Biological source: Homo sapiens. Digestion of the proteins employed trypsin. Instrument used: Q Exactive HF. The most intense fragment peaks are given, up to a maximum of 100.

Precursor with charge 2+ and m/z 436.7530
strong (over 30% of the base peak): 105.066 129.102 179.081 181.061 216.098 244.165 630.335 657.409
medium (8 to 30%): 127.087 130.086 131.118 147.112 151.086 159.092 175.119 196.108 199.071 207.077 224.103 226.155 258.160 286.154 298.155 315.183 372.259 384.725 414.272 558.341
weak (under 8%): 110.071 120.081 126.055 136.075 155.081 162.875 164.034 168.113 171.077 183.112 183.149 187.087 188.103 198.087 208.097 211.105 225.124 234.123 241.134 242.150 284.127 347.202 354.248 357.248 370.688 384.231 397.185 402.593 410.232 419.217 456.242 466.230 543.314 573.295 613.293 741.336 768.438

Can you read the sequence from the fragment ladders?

Precursor: m/z 436.7530; charge: 2+; neutral mass: 871.491 Da.

Here is the y series, read from the C-terminus and starting from water plus a proton (19.018):
y1 147.112: +128.094 = K
y2 244.165: +97.053 = P
y3 372.259: +128.094 = K
y4 558.341: +186.082 = W
y5 657.409: +99.068 = V
Difference between MH+ and the last y ion: 215.09 = maybe N + T, or Q + S; order not shown

The steps fix [gap 215.09]VWKPK, where a mass stands for residues that they leave open.

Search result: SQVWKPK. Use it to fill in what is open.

215.09: SQ, 215.091 by calculation
The peptide's calculated mass is 871.492 Da.

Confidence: 0.99
Assigned peaks:
- 147.112: y(1)+
- 244.165: y(2)+
- 372.259: y(3)+
- 558.341: y(4)+
- 657.409: y(5)+
- 216.098: b(2)+
- 129.102: y(1)-H2O+
- 130.086: y(1)-NH3+
- 226.155: y(2)-H2O+
- 354.248: y(3)-H2O+
- 768.438: y(6)-NH3+
- 384.725: y(6)-NH3++
- 198.087: b(2)-H2O+
- 199.071: b(2)-NH3+
- 188.103: a(2)+
- 159.092: imm. W